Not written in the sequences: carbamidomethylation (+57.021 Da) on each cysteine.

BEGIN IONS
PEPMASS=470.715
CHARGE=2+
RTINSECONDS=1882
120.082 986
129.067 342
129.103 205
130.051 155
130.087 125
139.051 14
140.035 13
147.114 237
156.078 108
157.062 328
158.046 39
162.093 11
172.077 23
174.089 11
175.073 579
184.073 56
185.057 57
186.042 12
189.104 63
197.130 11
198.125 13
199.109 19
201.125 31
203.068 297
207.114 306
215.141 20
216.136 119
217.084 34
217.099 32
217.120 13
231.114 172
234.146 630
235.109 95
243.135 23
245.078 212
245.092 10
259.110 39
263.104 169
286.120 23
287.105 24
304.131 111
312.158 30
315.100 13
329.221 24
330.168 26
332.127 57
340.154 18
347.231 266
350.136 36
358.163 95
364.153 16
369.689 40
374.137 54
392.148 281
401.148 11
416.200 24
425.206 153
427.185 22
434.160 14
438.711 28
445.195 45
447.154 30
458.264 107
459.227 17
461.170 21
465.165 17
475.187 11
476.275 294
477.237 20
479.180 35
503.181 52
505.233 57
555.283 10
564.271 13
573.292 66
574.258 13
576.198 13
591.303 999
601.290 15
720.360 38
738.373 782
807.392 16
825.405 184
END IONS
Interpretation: N[Deamidated]SFDELSK (0.99)
Mods: deamidation on N1
Chemical formula: C40H61N9O17
Backbone bonds with an ion: 7 of 7
Precursor neutral mass: 939.415 Da
Order not shown by the fragments: none
What each peak is:
147.114  y1+
234.146  y2+
347.231  y3+
476.275  y4+
591.303  y5+
738.373  y6+
369.689  y6++
825.405  y7+
203.068  b2+
350.136  b3+
465.165  b4+
129.103  y1-H2O+
130.087  y1-NH3+
216.136  y2-H2O+
217.120  y2-NH3+
329.221  y3-H2O+
458.264  y4-H2O+
573.292  y5-H2O+
720.360  y6-H2O+
807.392  y7-H2O+
185.057  b2-H2O+
186.042  b2-NH3+
332.127  b3-H2O+
447.154  b4-H2O+
576.198  b5-H2O+
175.073  a2+
201.125  internal LS
207.114  internal SF-CO
215.141  internal EL-CO
217.084  internal DE-CO
217.099  internal SF-H2O
235.109  internal SF
243.135  internal EL
245.078  internal DE
263.104  internal FD
312.158  internal ELS-H2O
330.168  internal ELS
340.154  internal DEL-H2O
358.163  internal DEL
374.137  internal FDE-H2O
392.148  internal FDE
445.195  internal DELS
479.180  internal SFDE
505.233  internal FDEL
120.082  imm F

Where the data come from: Proteolysis: trypsin. Spectra were recorded on Orbitrap Exploris 480 using HCD fragmentation.